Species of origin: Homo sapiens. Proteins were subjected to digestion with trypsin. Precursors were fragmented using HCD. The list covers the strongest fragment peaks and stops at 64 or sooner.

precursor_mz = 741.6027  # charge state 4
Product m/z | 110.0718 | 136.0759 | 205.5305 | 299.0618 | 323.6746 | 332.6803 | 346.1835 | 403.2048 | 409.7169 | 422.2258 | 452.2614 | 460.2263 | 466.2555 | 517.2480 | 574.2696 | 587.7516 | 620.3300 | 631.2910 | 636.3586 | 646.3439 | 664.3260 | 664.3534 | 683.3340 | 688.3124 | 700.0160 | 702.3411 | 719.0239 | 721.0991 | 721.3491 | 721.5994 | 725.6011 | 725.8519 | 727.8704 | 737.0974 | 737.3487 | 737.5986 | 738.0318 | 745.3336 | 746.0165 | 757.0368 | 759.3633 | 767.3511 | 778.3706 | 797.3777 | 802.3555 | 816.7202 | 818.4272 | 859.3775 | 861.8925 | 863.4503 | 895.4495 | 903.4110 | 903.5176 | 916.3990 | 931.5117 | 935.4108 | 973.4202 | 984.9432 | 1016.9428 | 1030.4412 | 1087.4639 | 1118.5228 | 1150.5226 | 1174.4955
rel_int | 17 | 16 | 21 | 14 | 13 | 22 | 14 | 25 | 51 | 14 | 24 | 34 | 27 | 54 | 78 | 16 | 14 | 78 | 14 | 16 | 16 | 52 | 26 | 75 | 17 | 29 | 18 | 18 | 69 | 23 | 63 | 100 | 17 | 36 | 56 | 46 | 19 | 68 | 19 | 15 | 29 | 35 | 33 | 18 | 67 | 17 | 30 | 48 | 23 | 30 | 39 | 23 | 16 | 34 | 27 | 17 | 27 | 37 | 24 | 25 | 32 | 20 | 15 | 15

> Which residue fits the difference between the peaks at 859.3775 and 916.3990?
Gap: 57.0215 | Match: glycine (G) | Residue mass: 57.0215

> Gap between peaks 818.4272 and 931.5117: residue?
The residue matching the gap of 113.0845 is leucine or isoleucine (L/I), residue mass 113.0841.

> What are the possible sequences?
1) RAHTPTPGIYM(ox)GRPTHSGGGGGGGGGGGGGGGGR (confidence 0.99)

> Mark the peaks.
110.0718 (immonium H) | 136.0759 (immonium Y) | 323.6746 (b6-H2O(2+)) | 332.6803 (b6(2+)) | 346.1835 (y4) | 403.2048 (y5) | 409.7169 (b8(2+)) | 460.2263 (y6) | 466.2555 (b4) | 517.2480 (y7) | 574.2696 (y8) | 587.7516 (y18(2+)) | 631.2910 (y9) | 636.3586 (a6) | 646.3439 (b6-H2O) | 664.3260 (b19(3+)) | 664.3534 (b6) | 683.3340 (b20(3+)) | 688.3124 (y10) | 702.3411 (b21(3+)) | 721.3491 (b22(3+)) | 725.6011 (precursor-CH4SO(4+)) | 725.8519 (precursor-CH4SO(4+) 13C) | 727.8704 (b13(2+)) | 737.0974 (precursor-H2O(4+)) | 737.3487 (precursor-NH3(4+)) | 737.5986 (precursor-NH3(4+) 13C) | 745.3336 (y11) | 759.3633 (b24(3+)) | 767.3511 (y28(3+)) | 778.3706 (b25(3+)) | 797.3777 (b26(3+)) | 802.3555 (y12) | 818.4272 (b8) | 859.3775 (y13) | 861.8925 (y23(2+)) | 895.4495 (b16(2+)) | 903.4110 (y24-CH4SO(2+)) | 903.5176 (a9) | 916.3990 (y14) | 931.5117 (b9) | 935.4108 (y24(2+)) | 973.4202 (y15) | 984.9432 (y25-CH4SO(2+)) | 1016.9428 (y25(2+)) | 1030.4412 (y16) | 1087.4639 (y17) | 1118.5228 (y28-CH4SO(2+)) | 1150.5226 (y28(2+)) | 1174.4955 (y18)

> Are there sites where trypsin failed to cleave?
Number missed: 1, directly after R1.

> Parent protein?
Transformer-2 protein homolog alpha (TRA2A, Q13595), residues 199 to 232.

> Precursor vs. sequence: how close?
The mass error is +3.5 ppm, as the calculated m/z is 741.6001.

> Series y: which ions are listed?
y4, y5, y6, y7, y8, y9, y10, y11, y12, y13, y14, y15, y16, y17, y18, y23, y24, y25 and y28.